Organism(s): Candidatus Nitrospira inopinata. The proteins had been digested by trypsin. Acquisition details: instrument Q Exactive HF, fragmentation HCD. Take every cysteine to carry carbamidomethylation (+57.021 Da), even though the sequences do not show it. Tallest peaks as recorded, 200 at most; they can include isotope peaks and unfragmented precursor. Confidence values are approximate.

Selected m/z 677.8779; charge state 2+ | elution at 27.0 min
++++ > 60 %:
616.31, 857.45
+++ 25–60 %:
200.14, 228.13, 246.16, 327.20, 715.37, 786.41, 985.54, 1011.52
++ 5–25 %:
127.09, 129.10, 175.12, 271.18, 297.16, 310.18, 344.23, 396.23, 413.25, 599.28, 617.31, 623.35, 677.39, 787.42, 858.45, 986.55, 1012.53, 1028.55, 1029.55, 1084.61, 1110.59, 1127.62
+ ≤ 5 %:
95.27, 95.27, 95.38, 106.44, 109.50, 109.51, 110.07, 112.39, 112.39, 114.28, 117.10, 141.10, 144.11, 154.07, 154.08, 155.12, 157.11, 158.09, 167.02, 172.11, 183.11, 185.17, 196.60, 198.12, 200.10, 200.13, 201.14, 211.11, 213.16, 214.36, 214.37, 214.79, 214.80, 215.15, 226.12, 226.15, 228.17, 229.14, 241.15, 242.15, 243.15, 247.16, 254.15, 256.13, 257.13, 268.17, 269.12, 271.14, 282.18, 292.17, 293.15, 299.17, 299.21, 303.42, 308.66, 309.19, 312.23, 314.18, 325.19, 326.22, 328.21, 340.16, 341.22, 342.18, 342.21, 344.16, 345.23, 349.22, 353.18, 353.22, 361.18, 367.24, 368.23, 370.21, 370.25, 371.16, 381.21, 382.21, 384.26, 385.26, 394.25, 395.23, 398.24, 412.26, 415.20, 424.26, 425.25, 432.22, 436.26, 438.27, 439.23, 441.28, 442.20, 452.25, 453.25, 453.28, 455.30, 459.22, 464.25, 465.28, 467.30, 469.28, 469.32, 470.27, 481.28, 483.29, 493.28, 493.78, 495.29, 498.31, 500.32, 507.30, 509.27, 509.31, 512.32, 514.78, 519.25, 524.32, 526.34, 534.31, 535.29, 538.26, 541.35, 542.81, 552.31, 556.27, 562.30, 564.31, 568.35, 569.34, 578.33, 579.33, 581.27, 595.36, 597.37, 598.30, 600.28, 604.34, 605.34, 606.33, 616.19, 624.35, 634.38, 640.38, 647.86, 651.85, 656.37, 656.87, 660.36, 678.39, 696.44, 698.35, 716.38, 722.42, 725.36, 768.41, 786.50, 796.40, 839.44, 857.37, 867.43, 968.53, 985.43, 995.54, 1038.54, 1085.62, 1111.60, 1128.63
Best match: NLVK(carb)AAVPSADAR
Certainty: 0.90
Not ruled out: none close
PTMs: carbamylation on K4
Formula: C57H99N19O19
Monoisotopic mass: 1353.7365 Da
Precursor mass error: +3.5 ppm
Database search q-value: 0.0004
Taxon: Candidatus Nitrospira
Stretches of unproven order: N1-L2
Annotated peaks: 157.11 (y(1)-H2O); 158.09 (y(1)-NH3); 175.12 (y(1)); 185.17 (int LV-CO); 200.14 (a(2)); 201.14 (a(2) M+1); 211.11 (b(2)-NH3); 213.16 (int LV); 215.15 (int K(carb)A-CO); 228.13 (b(2)); 229.14 (b(2) M+1); 242.15 (int AAV); 243.15 (int K(carb)A); 246.16 (y(2)); 247.16 (y(2) M+1); 256.13 (int PSA); 268.17 (int AVP); 271.18 (int VK(carb)); 299.21 (a(3)); 308.66 (y(6)++); 309.19 (b(3)-H2O); 310.18 (b(3)-NH3); 314.18 (int K(carb)AA); 327.20 (b(3)); 328.21 (b(3) M+1); 342.21 (int VK(carb)A); 344.16 (y(3)-NH3); 361.18 (y(3)); 371.16 (int PSAD); 384.26 (int LVK(carb)); 413.25 (int VK(carb)AA); 415.20 (y(4)-NH3); 432.22 (y(4)); 442.20 (int PSADA); 455.30 (int LVK(carb)A); 481.28 (b(4)-NH3); 498.31 (b(4)); 514.78 (y(10)++); 519.25 (y(5)); 541.35 (a(5)); 552.31 (b(5)-NH3); 564.31 (y(11)++); 569.34 (b(5)); 598.30 (y(6)-H2O); 599.28 (y(6)-NH3); 600.28 (y(6)-NH3 M+1); 616.31 (y(6)); 617.31 (y(6) M+1); 623.35 (b(6)-NH3); 624.35 (b(6)-NH3 M+1); 640.38 (b(6)); 698.35 (y(7)-NH3); 715.37 (y(7)); 716.38 (y(7) M+1); 722.42 (b(7)-NH3); 786.41 (y(8)); 787.42 (y(8) M+1); 839.44 (y(9)-H2O); 857.45 (y(9)); 858.45 (y(9) M+1); 1011.52 (y(10)-NH3); 1012.53 (y(10)-NH3 M+1); 1028.55 (y(10)); 1029.55 (y(10) M+1); 1110.59 (y(11)-NH3); 1111.60 (y(11)-NH3 M+1); 1127.62 (y(11)); 1128.63 (y(11) M+1)